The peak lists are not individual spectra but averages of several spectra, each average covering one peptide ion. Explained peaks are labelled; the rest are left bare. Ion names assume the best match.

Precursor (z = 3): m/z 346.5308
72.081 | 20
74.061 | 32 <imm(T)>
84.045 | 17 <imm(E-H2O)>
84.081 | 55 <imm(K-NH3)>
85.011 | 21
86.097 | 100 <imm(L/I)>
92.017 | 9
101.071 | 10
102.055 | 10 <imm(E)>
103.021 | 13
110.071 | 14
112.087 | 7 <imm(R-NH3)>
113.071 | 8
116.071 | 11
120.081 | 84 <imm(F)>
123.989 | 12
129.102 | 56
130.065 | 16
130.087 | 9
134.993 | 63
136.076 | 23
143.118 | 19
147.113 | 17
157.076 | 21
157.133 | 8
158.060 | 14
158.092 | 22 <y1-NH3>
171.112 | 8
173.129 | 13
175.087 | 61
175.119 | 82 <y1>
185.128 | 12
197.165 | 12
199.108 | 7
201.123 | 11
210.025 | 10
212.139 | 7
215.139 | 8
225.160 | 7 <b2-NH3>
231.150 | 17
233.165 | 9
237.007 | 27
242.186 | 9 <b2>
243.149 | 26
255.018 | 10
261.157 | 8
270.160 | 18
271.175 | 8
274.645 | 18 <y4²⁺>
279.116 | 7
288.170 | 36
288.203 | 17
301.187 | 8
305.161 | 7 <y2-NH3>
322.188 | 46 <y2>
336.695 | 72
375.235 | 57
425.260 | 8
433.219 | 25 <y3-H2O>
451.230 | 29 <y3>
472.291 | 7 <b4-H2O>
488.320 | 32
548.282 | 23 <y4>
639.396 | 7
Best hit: KIFTPEFR
Match confidence: high
Modifications: none
Calculated mass: 1036.5706 Da
Explained intensity: 40%
Protein match: ATP-dependent Clp protease ATP-binding subunit ClpA (clpA, P0ABH9)
Location: 634-641

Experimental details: Species: Escherichia coli. Fragmentation | HCD.